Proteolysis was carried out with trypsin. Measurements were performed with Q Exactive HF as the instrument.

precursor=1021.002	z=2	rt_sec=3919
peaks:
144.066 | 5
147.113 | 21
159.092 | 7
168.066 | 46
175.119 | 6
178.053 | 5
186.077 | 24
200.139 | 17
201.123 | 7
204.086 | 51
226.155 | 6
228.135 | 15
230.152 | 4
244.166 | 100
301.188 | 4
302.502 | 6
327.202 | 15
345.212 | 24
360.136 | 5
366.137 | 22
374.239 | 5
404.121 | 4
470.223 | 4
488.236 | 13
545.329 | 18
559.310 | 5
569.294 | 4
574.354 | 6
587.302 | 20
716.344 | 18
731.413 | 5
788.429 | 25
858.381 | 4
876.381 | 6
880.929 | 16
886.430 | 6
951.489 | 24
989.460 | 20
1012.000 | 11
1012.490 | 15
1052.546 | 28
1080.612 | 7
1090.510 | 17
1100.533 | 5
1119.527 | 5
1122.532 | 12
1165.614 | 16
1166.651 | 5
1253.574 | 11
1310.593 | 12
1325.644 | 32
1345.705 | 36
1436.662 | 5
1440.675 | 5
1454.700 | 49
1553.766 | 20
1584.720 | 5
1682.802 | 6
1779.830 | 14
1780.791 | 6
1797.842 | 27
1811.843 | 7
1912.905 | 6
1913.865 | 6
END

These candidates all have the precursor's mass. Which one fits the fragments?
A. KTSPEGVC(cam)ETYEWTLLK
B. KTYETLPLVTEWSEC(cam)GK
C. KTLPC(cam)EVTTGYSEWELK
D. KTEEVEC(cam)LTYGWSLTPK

It's D: KTEEVEC(cam)LTYGWSLTPK.

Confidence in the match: almost certain
Peak labels: 147.113 -> y1, 159.092 -> imm. W, 201.123 -> internal-SL, 226.155 -> y2-H2O, 230.152 -> b2, 244.166 -> y2, 327.202 -> y3-H2O, 345.212 -> y3, 470.223 -> b4-H2O, 488.236 -> b4, 545.329 -> y5, 559.310 -> a5, 569.294 -> b5-H2O, 587.302 -> b5, 716.344 -> b6, 731.413 -> y6, 788.429 -> y7, 876.381 -> b7, 951.489 -> y8, 989.460 -> b8, 1012.000 -> p-H2O²⁺, 1012.490 -> p-NH3²⁺, 1052.546 -> y9, 1090.510 -> b9, 1165.614 -> y10, 1253.574 -> b10, 1310.593 -> b11, 1325.644 -> y11, 1454.700 -> y12, 1553.766 -> y13, 1682.802 -> y14, 1779.830 -> b15-H2O, 1780.791 -> b15-NH3, 1797.842 -> b15, 1811.843 -> y15, 1912.905 -> y16